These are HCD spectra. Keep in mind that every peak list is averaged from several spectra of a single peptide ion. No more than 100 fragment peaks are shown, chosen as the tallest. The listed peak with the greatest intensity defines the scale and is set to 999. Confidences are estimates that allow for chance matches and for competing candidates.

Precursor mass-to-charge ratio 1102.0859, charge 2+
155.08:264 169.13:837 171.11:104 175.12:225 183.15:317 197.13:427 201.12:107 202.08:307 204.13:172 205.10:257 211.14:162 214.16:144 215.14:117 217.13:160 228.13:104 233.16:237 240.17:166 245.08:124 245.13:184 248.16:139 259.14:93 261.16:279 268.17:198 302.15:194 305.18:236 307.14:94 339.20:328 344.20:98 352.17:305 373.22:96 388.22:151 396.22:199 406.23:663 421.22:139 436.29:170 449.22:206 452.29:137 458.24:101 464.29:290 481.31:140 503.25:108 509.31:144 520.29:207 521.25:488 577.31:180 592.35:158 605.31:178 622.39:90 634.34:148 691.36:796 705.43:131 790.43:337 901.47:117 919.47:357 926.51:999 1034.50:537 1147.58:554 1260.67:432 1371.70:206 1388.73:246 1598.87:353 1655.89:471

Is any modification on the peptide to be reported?
No, none.

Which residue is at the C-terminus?
Lysine [K].

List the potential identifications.
FGFPVGPIQLLDEVGIDTGTK [0.99]

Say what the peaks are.
155.08,GP internal
169.13,PV-CO internal
171.11,GI internal
183.15,PI-CO internal
197.13,PV internal
205.10,b2
211.14,PI internal
217.13,FP-CO internal
245.08,DE internal
245.13,FP internal
248.16,y2
268.17,GPI internal
302.15,GFP internal
305.18,y3
339.20,PIQ internal
344.20,FPV internal
352.17,b3
388.22,y4-H2O
396.22,GPIQ internal
406.23,y4
421.22,a4
449.22,b4
452.29,PIQL internal
464.29,PVGPI internal
521.25,y5
577.31,a6
592.35,PVGPIQ internal
605.31,b6
634.34,y6
691.36,y7
790.43,y8
901.47,y9-H2O
919.47,y9
926.51,y18^2
1034.50,y10
1147.58,y11
1260.67,y12
1371.70,y13-NH3
1388.73,y13
1598.87,y15
1655.89,y16

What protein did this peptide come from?
Fatty acid oxidation complex subunit alpha (fadJ, P77399), residues 526 to 546.

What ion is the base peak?
The signal at m/z 926.51 is annotated y18^2: the last 18 residues (PVGPIQLLDEVGIDTGTK), charge 2+.